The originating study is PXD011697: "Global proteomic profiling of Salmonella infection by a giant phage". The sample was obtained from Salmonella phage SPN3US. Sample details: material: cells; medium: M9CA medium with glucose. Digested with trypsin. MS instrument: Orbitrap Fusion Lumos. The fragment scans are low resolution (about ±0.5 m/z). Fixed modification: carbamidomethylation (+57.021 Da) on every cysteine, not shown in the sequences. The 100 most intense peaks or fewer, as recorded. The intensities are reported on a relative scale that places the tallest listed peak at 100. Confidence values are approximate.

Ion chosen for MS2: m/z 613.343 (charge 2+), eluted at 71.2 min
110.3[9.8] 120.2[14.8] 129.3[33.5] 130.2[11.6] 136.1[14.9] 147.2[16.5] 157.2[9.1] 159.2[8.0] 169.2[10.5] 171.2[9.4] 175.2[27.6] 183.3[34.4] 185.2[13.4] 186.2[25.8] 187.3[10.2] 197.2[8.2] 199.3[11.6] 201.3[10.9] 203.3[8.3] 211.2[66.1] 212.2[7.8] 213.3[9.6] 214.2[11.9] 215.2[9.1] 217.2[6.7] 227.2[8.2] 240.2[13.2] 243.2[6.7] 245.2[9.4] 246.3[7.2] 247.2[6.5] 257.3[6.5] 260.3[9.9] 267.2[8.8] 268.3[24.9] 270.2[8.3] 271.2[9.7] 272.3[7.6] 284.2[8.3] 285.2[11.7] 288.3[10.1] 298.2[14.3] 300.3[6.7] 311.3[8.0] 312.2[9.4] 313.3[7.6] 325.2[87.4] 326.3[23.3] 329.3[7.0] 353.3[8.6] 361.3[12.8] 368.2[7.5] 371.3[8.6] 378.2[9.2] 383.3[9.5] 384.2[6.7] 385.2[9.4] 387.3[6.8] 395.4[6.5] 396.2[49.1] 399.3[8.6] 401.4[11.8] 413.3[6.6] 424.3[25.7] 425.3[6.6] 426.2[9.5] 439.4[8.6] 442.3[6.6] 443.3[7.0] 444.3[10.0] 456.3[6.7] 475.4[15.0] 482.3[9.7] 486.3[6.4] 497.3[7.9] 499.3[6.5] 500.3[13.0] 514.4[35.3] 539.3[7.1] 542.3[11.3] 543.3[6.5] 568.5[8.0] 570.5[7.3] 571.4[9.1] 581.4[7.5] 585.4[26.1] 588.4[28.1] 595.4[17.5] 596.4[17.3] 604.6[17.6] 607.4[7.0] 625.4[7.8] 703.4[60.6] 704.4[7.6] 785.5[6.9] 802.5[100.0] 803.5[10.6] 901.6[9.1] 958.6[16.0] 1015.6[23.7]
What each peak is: 147.2 is y1 +K, 260.3 is y2 +L, 361.3 is y3 +T, 475.4 is y4 +N, 588.4 is y5 +L, 703.4 is y6 +D, 802.5 is y7 +V, 901.6 is y8 +V, 958.6 is y9 +G, 1015.6 is y10 +G, 211.2 is b2 +VE(-18.01), 268.3 is b3 +G, 325.2 is b4 +G, 424.3 is b5 +V, 129.3 is y1-H2O, 243.2 is y2-NH3, 570.5 is y5-H2O, 785.5 is y7-NH3, 183.3 is a2, 240.2 is a3, 396.2 is a5, 604.6 is precursor-H2O++, 425.3 is b5 isotope, 704.4 is y6 isotope, 803.5 is y7 isotope
Assignment: VE(-18.01)GGVVDLNTLK
Confidence: 0.90
Modifications: dehydration on E2 | Explained intensity: 47% | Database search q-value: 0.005